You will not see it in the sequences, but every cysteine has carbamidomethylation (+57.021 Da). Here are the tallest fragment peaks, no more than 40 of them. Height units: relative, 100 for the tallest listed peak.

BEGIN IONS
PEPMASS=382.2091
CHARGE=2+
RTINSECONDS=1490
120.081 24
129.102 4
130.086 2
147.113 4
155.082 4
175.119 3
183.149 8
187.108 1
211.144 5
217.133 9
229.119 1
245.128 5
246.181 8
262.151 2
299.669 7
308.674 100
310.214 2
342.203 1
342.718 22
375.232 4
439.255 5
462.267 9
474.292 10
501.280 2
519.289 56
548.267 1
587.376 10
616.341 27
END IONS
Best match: FPGSLSR (prob. 99%)
Modified residues: none | Chemical formula: C34H54N10O10 | Theoretical neutral mass: 762.4024 Da | Error: +1.6 ppm
Peak annotations:
120.08 imm. F
155.08 internal-PG
175.12 y1
217.13 a2
245.13 b2
262.15 y2
299.67 y6-H2O++
308.67 y6++
375.23 y3
462.27 y4
501.28 y5-H2O
519.29 y5
616.34 y6

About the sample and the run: Conditions of this sample: run type: standard. The fragmentation method was HCD. Sample: chemically synthesised peptides.